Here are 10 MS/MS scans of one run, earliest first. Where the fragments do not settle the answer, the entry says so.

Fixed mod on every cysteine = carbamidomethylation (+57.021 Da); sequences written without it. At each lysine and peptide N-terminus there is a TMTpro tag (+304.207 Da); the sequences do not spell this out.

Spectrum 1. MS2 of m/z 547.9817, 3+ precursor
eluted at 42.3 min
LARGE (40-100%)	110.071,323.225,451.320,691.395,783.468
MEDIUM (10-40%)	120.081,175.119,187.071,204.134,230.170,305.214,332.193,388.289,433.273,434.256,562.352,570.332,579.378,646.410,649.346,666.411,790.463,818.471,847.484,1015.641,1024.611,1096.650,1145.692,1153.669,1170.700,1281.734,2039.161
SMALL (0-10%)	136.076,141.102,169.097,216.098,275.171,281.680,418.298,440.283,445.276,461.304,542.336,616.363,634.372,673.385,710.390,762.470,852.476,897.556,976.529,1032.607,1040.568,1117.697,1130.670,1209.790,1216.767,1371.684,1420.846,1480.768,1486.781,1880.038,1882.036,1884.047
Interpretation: EISGVGESQK
Estimated probability: 0.99
Not ruled out: none found
Elemental formula: C58[13C]14H122N14[15N]4O24 | Intensity explained: 31% | Neutral mass: 1640.923 Da
Ions assigned: y1 (451.320) | y2 (579.378) | y3 (666.411) | y5 (852.476) | b1 (434.256) | b3 (634.372) | b4 (691.395) | b5 (790.463) | b6 (847.484) | b7 (976.529) | y2-NH3 (562.352) | y2-NH3++ (281.680) | b3-H2O (616.363) | b4-H2O (673.385) | a5 (762.470) | intact tag (305.214)

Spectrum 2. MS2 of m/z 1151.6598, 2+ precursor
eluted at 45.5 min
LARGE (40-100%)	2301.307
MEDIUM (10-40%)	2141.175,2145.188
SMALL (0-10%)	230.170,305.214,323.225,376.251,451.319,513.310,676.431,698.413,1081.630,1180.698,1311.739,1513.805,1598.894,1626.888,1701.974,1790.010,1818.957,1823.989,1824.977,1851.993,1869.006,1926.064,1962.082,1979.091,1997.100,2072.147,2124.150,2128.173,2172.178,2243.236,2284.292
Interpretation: GQTRDHVLSTNLPQK
Estimated probability: 0.60
Not ruled out: none found
Neutral mass: 2301.305 Da
Ions assigned: y1 (451.319) | y3 (676.431) | b11 (1513.805) | b12 (1626.888) | b14 (1851.993) | a12 (1598.894) | intact tag (305.214)

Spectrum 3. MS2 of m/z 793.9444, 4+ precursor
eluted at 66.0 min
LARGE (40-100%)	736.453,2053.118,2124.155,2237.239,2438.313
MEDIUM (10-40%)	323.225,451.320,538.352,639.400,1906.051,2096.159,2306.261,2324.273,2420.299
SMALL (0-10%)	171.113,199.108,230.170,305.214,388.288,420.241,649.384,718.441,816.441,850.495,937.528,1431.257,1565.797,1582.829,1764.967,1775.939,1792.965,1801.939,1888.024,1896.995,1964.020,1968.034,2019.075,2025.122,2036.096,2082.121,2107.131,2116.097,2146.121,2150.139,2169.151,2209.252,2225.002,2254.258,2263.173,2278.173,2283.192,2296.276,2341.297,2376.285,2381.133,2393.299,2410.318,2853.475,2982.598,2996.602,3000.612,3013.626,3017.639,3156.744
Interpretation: no reliable match
Neutral mass: 3171.748 Da

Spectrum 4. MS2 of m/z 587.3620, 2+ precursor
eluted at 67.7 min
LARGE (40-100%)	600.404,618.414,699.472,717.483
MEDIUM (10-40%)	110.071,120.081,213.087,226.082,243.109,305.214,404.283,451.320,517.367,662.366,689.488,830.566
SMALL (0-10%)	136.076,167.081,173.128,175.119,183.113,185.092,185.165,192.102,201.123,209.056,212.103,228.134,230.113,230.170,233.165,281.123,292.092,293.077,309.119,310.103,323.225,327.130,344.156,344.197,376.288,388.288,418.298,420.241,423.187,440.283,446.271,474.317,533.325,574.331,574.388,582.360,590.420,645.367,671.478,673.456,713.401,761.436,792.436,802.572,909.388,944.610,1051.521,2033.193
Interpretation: unknown
Neutral mass: 1172.709 Da

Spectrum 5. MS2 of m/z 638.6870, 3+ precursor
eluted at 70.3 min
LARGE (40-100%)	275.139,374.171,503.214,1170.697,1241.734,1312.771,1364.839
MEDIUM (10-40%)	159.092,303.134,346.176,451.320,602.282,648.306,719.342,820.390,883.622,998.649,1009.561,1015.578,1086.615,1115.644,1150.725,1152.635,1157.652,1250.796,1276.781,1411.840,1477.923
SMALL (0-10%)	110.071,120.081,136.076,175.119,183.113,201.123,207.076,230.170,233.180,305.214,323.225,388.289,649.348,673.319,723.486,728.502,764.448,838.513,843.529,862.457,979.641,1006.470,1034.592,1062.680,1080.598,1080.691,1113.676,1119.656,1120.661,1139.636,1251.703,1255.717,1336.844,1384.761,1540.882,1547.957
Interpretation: no reliable match
Neutral mass: 1913.039 Da

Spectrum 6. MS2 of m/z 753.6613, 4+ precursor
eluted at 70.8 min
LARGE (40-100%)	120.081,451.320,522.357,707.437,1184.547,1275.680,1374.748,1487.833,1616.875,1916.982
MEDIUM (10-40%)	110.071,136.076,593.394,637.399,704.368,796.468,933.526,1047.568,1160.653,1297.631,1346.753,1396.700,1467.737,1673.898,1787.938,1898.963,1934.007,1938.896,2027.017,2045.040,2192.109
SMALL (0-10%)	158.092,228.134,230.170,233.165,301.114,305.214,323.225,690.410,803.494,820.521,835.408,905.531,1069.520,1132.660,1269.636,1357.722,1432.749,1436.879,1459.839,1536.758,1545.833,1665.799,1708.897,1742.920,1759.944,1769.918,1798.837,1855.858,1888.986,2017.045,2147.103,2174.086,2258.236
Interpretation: not identified
Neutral mass: 3010.616 Da

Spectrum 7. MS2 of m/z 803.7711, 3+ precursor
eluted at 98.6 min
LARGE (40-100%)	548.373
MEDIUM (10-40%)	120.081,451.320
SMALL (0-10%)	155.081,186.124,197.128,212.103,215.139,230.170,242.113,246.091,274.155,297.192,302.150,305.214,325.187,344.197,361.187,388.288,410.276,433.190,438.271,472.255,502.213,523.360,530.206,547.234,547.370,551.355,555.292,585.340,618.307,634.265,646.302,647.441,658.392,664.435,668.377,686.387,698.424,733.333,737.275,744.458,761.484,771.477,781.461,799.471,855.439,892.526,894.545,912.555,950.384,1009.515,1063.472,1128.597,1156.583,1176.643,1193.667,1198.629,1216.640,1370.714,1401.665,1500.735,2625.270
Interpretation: unassigned
Neutral mass: 2408.291 Da

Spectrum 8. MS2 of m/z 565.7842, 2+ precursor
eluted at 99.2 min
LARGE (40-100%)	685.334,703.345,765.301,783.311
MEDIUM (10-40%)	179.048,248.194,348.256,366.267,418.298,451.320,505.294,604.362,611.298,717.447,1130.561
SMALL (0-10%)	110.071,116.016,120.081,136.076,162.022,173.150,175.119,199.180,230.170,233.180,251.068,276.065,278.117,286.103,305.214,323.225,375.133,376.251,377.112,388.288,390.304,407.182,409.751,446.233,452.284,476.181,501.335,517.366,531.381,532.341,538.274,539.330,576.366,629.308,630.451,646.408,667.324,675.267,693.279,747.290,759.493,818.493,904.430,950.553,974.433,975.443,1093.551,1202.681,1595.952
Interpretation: no confident match
Neutral mass: 1129.554 Da

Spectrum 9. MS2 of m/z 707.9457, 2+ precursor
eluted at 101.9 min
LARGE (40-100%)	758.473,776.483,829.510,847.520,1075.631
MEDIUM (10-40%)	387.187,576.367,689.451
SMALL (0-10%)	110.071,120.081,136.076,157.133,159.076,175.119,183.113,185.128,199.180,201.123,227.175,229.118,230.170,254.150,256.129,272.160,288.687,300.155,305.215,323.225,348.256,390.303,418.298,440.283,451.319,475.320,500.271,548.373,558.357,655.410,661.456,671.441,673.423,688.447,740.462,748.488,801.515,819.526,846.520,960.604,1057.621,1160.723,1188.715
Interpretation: unknown
Neutral mass: 1413.877 Da

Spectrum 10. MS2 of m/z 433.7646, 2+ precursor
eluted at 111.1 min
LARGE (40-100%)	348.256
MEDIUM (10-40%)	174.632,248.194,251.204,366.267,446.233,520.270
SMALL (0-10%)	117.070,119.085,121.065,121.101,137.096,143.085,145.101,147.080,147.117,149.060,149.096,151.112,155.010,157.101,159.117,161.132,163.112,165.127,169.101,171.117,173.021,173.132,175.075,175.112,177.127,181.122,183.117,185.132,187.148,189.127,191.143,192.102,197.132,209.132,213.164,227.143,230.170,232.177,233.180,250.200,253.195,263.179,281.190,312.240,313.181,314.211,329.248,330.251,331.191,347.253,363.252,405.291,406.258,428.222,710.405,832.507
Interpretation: unidentified
Neutral mass: 865.515 Da

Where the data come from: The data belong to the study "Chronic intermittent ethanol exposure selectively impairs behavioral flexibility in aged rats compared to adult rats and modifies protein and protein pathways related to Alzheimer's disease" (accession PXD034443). Source organism: Rattus norvegicus. Recorded for this sample: material: hippocampus; time: young adult (8 weeks old at start); tmt mix: ethanol gavage and water gavage rats; fraction: 21. The protease used was trypsin. Spectra from Q Exactive HF.